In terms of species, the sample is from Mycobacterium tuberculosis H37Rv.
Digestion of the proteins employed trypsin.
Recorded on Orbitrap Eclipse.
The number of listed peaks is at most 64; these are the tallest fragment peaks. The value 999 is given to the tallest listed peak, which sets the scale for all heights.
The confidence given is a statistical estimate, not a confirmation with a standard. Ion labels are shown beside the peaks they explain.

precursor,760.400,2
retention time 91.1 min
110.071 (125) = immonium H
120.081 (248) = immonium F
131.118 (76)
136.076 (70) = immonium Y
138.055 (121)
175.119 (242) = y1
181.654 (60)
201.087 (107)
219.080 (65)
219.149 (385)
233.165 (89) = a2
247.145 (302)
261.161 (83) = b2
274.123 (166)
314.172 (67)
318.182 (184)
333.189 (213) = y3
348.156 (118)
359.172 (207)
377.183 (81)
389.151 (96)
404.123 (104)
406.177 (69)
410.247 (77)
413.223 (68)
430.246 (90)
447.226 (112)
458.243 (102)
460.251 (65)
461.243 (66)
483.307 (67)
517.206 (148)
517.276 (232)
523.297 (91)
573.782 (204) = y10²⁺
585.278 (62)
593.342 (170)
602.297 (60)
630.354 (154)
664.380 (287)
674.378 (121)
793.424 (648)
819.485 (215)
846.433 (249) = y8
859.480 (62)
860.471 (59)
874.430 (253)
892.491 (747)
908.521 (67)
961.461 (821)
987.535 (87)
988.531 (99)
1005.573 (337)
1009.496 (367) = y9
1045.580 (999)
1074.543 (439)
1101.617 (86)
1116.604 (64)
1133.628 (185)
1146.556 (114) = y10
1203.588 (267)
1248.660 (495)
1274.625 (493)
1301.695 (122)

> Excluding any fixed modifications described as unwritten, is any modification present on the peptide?
No, there is none to report.

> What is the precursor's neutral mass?
Mass (neutral) 1518.785 Da, computed as (m/z − 1.00728) × 2.

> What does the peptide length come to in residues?
It has 13 residues.

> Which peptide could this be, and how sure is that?
LFLHYGDLIDGTR
Estimated confidence: 99%
Next best: n/a
Looks chimeric with: LC(+57.02)DQLVEAGTFIR, charge 2, m/z 761.39; its peaks: 274.123 = b2, 389.151 = b3, 517.206 = b4, 593.342 = y5, 664.380 = y6, 793.424 = y7, 892.491 = y8, 1005.573 = y9, 1133.628 = y10, 1248.660 = y11